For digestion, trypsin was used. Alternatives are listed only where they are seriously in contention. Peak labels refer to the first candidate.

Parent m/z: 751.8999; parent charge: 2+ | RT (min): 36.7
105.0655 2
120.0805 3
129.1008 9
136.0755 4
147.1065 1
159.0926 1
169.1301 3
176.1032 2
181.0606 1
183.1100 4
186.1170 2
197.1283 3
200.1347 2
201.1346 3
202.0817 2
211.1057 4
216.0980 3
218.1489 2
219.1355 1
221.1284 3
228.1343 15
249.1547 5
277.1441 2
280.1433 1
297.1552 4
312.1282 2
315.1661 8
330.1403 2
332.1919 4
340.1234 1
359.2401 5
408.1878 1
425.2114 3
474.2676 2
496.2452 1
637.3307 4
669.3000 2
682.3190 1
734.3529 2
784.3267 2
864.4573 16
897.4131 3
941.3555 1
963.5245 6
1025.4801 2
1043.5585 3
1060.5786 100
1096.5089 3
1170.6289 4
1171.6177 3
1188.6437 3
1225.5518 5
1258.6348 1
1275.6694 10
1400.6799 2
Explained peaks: [(359.24, "y3"), (474.27, "y4"), (637.33, "y5"), (864.46, "y7"), (963.52, "y8"), (1060.58, "y9"), (1188.64, "y10"), (1275.67, "y11"), (228.13, "b2"), (315.17, "b3"), (734.35, "y6-NH3"), (1043.56, "y9-NH3"), (1170.63, "y10-H2O"), (1171.62, "y10-NH3"), (1258.63, "y11-NH3"), (211.11, "b2-NH3"), (297.16, "b3-H2O"), (425.21, "b4-H2O"), (197.13, "internal-PV"), (202.08, "internal-NS"), (216.10, "internal-SQ"), (312.13, "internal-NSQ-H2O"), (330.14, "internal-NSQ"), (136.08, "immonium Y")]
Proposed sequence: LNSQPVLNYDALR
Confidence: almost certain
Calculated monoisotopic mass: 1501.7889 Da
Share of listed intensity explained: 73%
Backbone bonds with an ion: 8 of 12
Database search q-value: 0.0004
Order taken from the database: L1-N2, L7-N8, A11-R13